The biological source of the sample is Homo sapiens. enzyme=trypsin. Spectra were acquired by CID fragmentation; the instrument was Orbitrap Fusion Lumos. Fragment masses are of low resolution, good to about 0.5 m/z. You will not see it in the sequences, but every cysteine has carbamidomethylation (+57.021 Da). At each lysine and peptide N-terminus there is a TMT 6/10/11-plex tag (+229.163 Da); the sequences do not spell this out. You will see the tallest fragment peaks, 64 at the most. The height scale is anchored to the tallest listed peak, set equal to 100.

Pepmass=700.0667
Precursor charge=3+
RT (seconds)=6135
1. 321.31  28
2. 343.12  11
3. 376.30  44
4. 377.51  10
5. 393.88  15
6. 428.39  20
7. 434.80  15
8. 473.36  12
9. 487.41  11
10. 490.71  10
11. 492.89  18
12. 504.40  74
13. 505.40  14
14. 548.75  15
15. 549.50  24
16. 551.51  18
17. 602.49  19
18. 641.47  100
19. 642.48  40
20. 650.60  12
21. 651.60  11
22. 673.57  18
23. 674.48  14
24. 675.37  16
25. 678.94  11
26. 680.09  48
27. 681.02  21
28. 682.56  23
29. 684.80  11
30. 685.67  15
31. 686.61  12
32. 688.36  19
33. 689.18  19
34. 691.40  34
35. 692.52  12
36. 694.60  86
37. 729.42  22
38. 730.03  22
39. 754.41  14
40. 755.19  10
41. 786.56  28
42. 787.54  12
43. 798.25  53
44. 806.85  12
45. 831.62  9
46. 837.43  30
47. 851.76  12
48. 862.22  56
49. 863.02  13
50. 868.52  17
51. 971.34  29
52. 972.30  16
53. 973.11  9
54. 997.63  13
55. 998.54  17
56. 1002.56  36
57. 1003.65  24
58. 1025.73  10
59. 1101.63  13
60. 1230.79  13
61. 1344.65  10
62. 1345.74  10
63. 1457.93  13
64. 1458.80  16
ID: TGTIALSEVENIHQK
Estimated confidence: 0.99
Modifications: only the fixed ones
Formula: C86[13C]8H158N22[15N]2O29
Theoretical neutral mass: 2097.1836 Da
Precursor error: -2.5 ppm
Protein match: Very large A-kinase anchor protein (CRYBG3, Q68DQ2)
Location: 1682-1696
Taxon: Homo sapiens
Precursor neutral mass: 2097.178 Da
Interpreted peaks: y3++ 321.31, y1 376.30, b7-H2O++ 428.39, y5++ 434.80, y2-NH3 487.41, b8-H2O++ 492.89, y2 504.40, y2 isotope 505.40, y7++ 548.75, b9++ 551.51, b4 602.49, y3 641.47, y3 isotope 642.48, b12++ 729.42, y4 754.41, b6 786.56, b6 isotope 787.54, b13++ 798.25, b14++ 862.22, y5 868.52, y6 997.63, b8 1002.56, b8 isotope 1003.65, b9 1101.63, b10 1230.79, b11 1344.65, b11 isotope 1345.74, b12 1457.93